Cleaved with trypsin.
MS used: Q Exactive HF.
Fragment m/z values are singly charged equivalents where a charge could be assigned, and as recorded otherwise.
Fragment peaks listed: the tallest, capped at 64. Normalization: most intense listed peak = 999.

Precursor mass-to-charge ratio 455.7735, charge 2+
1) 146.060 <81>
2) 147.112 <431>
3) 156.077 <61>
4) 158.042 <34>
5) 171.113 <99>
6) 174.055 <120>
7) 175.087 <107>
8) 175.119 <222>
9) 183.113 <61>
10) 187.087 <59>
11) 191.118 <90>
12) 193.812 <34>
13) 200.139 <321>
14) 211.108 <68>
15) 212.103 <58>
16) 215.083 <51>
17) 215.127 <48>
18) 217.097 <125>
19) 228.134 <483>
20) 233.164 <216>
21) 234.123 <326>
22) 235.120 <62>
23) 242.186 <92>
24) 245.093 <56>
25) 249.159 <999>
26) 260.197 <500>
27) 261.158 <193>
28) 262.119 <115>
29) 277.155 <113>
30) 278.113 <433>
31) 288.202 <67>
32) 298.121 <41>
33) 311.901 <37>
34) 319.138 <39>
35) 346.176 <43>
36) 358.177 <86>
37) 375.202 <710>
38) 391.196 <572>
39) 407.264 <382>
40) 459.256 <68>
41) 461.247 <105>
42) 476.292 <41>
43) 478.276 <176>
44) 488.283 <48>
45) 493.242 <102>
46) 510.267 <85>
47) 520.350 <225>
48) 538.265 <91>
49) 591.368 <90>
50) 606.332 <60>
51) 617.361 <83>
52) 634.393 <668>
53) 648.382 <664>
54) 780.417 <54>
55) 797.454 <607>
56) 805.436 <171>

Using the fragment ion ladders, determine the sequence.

Precursor record: m/z 455.7735 | charge 2+ | neutral mass 909.532 Da.

The y ions, taken from the C-terminus, build up from water plus a proton (19.018):
y1 147.112: +128.094 = K
y2 260.197: +113.085 = L/I
y3 407.264: +147.067 = F
y4 520.350: +113.086 = L/I
y5 634.393: +114.043 = N
y6 797.454: +163.061 = Y
What remains between the final y ion and the whole peptide (MH+)? 113.09 = L/I

For the b series, read from the N-terminus and start from a proton (1.007):
b2 277.155: +276.148 = a gap that may be L/I + Y (this step gives no order)
b3 391.196: +114.041 = N

The match is LYNLFLK (calculated mass 909.532 Da). Telling L from I takes more than these masses.

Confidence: very strong
Annotated peaks:
147.112 y1
260.197 y2
407.264 y3
520.350 y4
634.393 y5
797.454 y6
277.155 b2
391.196 b3
242.186 y2-H2O
617.361 y5-NH3
249.159 a2
200.139 NL-CO internal
228.134 NL internal
233.164 LF-CO internal
261.158 LF internal
278.113 YN internal
375.202 NLF internal
488.283 NLFL internal
538.265 YNLF internal